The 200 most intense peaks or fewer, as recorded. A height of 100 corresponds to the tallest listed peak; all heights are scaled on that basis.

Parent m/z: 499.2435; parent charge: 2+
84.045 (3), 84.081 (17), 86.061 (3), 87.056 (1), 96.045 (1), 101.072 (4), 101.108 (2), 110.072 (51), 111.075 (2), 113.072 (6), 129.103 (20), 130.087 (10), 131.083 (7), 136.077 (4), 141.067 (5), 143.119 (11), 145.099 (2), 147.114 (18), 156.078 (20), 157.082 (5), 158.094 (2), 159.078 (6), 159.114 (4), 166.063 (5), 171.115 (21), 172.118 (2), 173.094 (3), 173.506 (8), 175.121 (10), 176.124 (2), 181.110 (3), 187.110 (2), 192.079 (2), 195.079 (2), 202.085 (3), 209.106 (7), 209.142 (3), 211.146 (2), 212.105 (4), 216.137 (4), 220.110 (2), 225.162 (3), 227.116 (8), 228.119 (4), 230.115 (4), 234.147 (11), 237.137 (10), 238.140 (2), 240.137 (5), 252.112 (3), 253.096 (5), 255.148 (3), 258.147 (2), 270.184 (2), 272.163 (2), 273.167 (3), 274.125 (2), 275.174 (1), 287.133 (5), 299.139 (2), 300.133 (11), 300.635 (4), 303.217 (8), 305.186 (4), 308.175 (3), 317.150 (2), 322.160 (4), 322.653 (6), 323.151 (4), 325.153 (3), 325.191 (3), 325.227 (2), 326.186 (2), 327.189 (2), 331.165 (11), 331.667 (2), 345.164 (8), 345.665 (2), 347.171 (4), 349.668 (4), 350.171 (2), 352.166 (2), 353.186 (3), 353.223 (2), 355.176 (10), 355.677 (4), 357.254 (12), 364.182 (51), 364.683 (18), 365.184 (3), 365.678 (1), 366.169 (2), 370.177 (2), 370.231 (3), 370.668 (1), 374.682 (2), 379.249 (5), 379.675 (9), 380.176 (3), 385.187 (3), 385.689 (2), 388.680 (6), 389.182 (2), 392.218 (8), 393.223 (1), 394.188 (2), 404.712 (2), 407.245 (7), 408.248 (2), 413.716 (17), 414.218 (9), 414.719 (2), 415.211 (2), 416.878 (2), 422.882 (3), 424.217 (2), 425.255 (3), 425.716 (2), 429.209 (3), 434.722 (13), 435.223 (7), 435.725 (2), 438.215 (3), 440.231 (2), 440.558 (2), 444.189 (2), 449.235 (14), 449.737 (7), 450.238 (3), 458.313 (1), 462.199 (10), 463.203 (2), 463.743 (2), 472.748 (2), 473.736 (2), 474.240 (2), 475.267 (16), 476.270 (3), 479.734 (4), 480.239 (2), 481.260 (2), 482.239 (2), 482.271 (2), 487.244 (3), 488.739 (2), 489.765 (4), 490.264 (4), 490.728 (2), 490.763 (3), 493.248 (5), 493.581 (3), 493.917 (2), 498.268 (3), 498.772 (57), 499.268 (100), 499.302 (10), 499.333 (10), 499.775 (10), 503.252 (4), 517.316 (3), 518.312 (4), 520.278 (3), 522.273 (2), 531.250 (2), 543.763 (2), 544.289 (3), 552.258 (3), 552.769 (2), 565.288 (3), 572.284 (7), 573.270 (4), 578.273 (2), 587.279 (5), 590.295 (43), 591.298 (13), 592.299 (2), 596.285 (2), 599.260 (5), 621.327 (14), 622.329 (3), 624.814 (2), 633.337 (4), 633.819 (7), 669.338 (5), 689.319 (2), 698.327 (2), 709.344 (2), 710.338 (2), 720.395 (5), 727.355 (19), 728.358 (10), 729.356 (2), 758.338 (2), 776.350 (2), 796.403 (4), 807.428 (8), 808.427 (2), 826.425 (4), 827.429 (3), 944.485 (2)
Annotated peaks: 147.114 (y1), 303.217 (y2), 518.312 (y4), 633.337 (y5), 796.403 (y6), 202.085 (b2), 129.103 (y1-H2O), 130.087 (y1-NH3), 490.728 (parent-NH3 2+), 84.081 (imm K-NH3), 87.056 (imm N), 101.108 (imm K), 136.077 (imm Y)
ID: SNYDTNRK (0.90)
PTMs: none | Theoretical neutral mass: 996.4625 Da | Precursor mass error: +10.0 ppm | From protein: V-type proton ATPase subunit a, vacuolar isoform (VPH1, P32563) | Location: 326-333 | Residues whose order the peaks leave open: S1-N2, T5-N6

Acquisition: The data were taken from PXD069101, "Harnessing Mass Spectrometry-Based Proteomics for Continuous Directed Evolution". Origin (species): Saccharomyces cerevisiae. Experimental condition: method: nano C18 LC, Orbitrap Fusion DDA, label-free. Proteins were proteolysed with trypsin. Method used for fragmentation: HCD.